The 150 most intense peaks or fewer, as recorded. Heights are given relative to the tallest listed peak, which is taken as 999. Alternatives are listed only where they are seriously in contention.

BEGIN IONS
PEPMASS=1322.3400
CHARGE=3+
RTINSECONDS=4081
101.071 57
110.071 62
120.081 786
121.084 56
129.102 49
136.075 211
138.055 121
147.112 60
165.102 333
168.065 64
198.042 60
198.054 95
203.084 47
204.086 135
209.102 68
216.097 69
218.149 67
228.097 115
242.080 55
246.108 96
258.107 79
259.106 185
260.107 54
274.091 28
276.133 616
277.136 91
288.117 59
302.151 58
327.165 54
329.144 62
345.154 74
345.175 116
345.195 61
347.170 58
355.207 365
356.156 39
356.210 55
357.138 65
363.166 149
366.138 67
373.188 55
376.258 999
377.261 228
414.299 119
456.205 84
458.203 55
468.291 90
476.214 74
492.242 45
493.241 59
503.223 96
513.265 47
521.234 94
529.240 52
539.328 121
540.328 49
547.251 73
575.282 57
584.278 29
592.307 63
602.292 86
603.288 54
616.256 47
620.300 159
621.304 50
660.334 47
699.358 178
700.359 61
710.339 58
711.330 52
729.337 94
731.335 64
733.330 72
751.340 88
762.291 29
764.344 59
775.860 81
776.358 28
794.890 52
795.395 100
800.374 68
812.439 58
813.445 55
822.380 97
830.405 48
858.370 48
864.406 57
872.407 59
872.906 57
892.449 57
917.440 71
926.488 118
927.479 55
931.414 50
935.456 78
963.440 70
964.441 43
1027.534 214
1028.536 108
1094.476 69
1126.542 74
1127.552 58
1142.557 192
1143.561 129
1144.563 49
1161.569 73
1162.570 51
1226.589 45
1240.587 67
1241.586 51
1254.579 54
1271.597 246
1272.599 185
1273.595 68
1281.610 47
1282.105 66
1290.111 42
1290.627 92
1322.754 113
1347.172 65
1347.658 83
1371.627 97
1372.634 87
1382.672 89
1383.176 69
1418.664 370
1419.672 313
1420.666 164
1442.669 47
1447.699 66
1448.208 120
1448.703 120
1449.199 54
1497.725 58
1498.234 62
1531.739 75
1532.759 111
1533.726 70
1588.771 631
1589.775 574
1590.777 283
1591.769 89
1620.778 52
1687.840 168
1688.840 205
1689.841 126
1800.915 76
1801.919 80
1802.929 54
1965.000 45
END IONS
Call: [Acetyl]-TDLRFQSAAIGALQEASEAYLVGLFEDTNLC[Carbamidomethyl]AIHAK, very likely
Calculated monoisotopic mass: 3963.9677 Da | Error: +7.7 ppm | Bond coverage: 18 of 35 | Order taken from the database: T1-L13, Q14-E15, A16-Y20
Ion assignments: {"101.071": "imm(Q)", "110.071": "imm(H)", "120.081": "imm(F)", "121.084": "imm(F) iso1", "129.102": "y1-H2O+", "136.075": "imm(Y)", "147.112": "y1+", "218.149": "y2+", "288.117": "internal-EAS", "329.144": "internal-QEA", "345.154": "internal-FQS-H2O", "355.207": "y3+", "356.210": "y3+ iso1", "363.166": "internal-FQS", "468.291": "y4+", "539.328": "y5+", "540.328": "y5+ iso1", "699.358": "y6+", "700.359": "y6+ iso1", "794.890": "y14++", "795.395": "y14++ iso1", "812.439": "y7+", "813.445": "y7+ iso1", "892.449": "b17-H2O++", "926.488": "y8+", "1027.534": "y9+", "1028.536": "y9+ iso1", "1142.557": "y10+", "1143.561": "y10+ iso1", "1144.563": "y10+ iso2", "1161.569": "y21++", "1254.579": "y11-NH3+", "1271.597": "y11+", "1272.599": "y11+ iso1", "1273.595": "y11+ iso2", "1281.610": "y23-NH3++", "1282.105": "y23-NH3++ iso1", "1290.111": "y23++", "1418.664": "y12+", "1419.672": "y12+ iso1", "1420.666": "y12+ iso2", "1531.739": "y13+", "1588.771": "y14+", "1589.775": "y14+ iso1", "1590.777": "y14+ iso2", "1591.769": "y14+ iso3", "1687.840": "y15+", "1688.840": "y15+ iso1", "1689.841": "y15+ iso2", "1800.915": "y16+", "1801.919": "y16+ iso1", "1802.929": "y16+ iso2"}

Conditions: The origin of the sample is Homo sapiens. Sample details: strain: HEK293; material: cells; extract: total proteome; method: SILAC labelling; fraction: 13. The enzyme used for digestion was trypsin. The technique used to fragment the peptides was HCD.